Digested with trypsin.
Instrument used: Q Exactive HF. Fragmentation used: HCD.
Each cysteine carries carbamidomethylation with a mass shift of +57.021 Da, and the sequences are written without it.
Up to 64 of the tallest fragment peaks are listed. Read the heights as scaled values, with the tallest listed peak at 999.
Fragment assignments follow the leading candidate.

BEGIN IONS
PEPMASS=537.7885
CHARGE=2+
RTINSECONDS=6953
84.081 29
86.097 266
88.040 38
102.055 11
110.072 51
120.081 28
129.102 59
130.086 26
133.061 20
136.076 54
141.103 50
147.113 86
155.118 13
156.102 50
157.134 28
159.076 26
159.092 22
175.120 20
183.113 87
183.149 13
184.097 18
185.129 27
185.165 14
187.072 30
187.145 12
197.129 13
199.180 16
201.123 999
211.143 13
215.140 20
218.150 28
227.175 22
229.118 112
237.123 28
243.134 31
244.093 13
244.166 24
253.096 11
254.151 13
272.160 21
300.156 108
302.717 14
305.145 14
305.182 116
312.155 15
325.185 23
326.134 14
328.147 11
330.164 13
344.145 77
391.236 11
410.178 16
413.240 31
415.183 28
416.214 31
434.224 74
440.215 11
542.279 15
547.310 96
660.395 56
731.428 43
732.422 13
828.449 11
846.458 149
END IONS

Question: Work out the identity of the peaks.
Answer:
147.113 y(1) +K
218.150 y(2) +A
305.182 y(3) +S
434.224 y(4) +E
547.310 y(5) +L
660.395 y(6) +L
731.428 y(7) +A
846.458 y(8) +D
229.118 b(2) +DI
344.145 b(3) +D
415.183 b(4) +A
129.102 y(1)-H2O
130.086 y(1)-NH3
416.214 y(4)-H2O
828.449 y(8)-H2O
326.134 b(3)-H2O
88.040 a(1)
201.123 a(2)
157.134 AL-CO internal
159.076 SA internal
185.129 AL internal
187.072 DA internal
199.180 LL-CO internal
215.140 LE-CO internal
227.175 LL internal
243.134 LE internal
300.156 IDA internal
312.155 LES-H2O internal
330.164 LES internal
413.240 IDAL internal
84.081 immonium K-NH3
86.097 immonium L/I
102.055 immonium E

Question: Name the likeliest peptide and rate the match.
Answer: DIDALLESAK, secure, 99%

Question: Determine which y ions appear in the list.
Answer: y1, y2, y3, y4, y5, y6, y7 and y8.